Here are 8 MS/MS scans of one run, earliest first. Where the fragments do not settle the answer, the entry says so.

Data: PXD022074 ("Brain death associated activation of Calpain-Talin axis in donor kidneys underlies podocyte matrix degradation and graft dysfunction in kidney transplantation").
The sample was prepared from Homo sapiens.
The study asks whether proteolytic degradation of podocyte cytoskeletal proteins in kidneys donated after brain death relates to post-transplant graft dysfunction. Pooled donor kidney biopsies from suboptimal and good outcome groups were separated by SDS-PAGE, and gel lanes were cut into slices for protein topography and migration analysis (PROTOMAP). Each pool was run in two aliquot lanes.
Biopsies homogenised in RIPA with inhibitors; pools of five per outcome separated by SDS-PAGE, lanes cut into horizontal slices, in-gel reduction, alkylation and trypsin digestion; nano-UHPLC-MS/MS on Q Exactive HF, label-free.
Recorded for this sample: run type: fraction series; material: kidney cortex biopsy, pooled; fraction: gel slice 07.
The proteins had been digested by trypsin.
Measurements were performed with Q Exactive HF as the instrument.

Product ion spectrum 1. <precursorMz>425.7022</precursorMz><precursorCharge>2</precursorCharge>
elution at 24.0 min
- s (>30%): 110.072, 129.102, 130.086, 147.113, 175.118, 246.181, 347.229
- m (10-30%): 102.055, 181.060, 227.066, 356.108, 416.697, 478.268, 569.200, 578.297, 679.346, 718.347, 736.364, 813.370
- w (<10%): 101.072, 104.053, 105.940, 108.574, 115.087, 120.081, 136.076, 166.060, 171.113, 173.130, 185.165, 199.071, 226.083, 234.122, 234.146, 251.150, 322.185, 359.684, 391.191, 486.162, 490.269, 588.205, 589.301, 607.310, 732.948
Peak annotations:
101.072: a(1)
102.055: imm E
104.053: imm M
129.102: y(1)-H2O
130.086: y(1)-NH3
147.113: y(1)
226.083: b(2)-H2O
227.066: b(2)-NH3
246.181: y(2)
347.229: y(3)
356.108: b(3)-NH3
416.697: precursor-H2O++
478.268: y(4)
486.162: b(4)-H2O
589.301: y(5)-H2O
607.310: y(5)
Best candidate: QDEMTVK
Confidence in the match: 0.95
Mass error: -0.4 ppm; Organism: Homo sapiens

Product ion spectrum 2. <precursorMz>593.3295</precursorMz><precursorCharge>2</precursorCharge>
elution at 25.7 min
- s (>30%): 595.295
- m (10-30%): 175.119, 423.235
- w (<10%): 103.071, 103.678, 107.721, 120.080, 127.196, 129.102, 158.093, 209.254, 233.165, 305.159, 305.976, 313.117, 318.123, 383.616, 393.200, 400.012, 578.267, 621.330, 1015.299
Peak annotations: none
Best candidate: no confident match

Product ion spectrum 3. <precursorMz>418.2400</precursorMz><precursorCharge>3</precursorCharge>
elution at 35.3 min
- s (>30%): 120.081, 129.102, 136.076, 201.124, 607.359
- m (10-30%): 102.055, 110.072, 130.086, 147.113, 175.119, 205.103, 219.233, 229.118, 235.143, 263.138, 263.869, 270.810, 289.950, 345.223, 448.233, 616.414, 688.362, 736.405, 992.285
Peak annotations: none
Best candidate: unknown

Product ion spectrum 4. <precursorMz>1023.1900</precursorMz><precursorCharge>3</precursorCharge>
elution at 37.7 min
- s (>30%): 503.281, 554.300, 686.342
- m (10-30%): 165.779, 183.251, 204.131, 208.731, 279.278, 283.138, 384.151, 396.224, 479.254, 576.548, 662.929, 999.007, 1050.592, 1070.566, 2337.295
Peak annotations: none
Best candidate: none found

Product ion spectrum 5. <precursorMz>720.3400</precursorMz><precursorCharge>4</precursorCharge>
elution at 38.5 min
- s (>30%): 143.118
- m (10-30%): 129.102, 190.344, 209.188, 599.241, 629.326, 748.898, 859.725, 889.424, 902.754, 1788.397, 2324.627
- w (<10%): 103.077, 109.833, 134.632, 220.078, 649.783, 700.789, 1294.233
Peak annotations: none
Best candidate: unidentified

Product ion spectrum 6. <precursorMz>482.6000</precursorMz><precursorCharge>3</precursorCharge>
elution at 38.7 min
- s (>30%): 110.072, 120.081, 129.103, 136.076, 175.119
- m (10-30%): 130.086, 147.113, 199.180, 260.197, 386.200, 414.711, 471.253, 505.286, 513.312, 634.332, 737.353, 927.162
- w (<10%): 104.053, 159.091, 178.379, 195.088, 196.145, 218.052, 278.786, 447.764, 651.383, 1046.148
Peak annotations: none
Best candidate: no reliable match

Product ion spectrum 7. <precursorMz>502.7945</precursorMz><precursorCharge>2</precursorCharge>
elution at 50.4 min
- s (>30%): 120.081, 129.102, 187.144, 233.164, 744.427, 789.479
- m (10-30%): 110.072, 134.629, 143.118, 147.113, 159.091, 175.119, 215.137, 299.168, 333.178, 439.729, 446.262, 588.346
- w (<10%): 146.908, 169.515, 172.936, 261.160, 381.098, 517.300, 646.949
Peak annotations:
120.081: imm F
129.102: y(1)-H2O
147.113: y(1)
233.164: a(2)
261.160: b(2)
333.178: y(3)
446.262: y(4)
517.300: y(5)
744.427: y(7)
Best candidate: FILNALGEK
Confidence in the match: 0.90
Mass error: +4.2 ppm; Organism: Homo sapiens

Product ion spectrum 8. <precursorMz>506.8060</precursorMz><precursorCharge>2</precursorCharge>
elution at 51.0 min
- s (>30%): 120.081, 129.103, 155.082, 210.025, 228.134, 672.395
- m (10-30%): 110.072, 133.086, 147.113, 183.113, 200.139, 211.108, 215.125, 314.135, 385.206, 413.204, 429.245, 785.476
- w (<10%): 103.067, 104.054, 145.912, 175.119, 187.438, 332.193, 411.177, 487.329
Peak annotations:
129.103: y(1)-H2O
147.113: y(1)
200.139: a(2)
211.108: b(2)-NH3
228.134: b(2)
314.135: int(PTD)
413.204: int(PTDV)
672.395: y(6)
785.476: y(7)
Best candidate: LNIPTDVLK
Confidence in the match: 0.75